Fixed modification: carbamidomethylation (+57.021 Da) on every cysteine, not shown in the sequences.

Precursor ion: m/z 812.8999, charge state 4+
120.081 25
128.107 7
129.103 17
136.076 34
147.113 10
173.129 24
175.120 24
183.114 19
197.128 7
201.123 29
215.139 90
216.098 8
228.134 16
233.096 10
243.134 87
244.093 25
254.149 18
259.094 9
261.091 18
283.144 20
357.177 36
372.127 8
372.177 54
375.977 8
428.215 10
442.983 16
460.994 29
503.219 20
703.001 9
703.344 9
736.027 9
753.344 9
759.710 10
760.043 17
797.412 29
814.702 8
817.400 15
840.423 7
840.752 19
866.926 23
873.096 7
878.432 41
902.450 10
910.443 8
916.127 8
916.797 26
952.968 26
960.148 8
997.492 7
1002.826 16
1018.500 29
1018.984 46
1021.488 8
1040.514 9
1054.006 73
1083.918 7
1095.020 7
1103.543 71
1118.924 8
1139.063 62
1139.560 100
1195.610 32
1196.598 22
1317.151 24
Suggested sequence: LEEMINELAVAMTAVKHEQEYMEVRER
Match probability: 0.99
Modified residues: none
Error: +0.9 ppm
Protein match: Transmembrane emp24 domain-containing protein 2 (TMED2, Q15363)
Order not shown by the fragments: L1-E2, H17-E26
Marked peaks: 136.076 -> Imm-Y, 175.120 -> y1, 215.139 -> a2, 216.098 -> internal NE-CO, 228.134 -> internal IN, 233.096 -> internal MT, 243.134 -> b2, 244.093 -> internal NE, 259.094 -> internal EE, 261.091 -> internal EM, 357.177 -> internal INE, 372.177 -> b3, 428.215 -> internal NELA, 503.219 -> b4, 703.001 -> y17+++, 736.027 -> y18+++, 753.344 -> y11++, 759.710 -> y19+++, 760.043 -> y19+++ iso1, 797.412 -> y20+++, 817.400 -> y12++, 840.423 -> y21+++, 840.752 -> y21+++ iso1, 866.926 -> y13++, 878.432 -> y22+++, 902.450 -> y14++, 916.127 -> y23+++, 952.968 -> y15++, 1002.826 -> y25+++, 1018.500 -> y16++, 1054.006 -> y17++, 1095.020 -> y18-NH3++, 1103.543 -> y18++, 1139.063 -> y19++, 1139.560 -> y19++ iso1, 1195.610 -> y20++, 1196.598 -> b11-NH3, 1317.151 -> y22++

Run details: Species: Homo sapiens. Proteins were subjected to digestion with trypsin. Fragment ions were generated by HCD.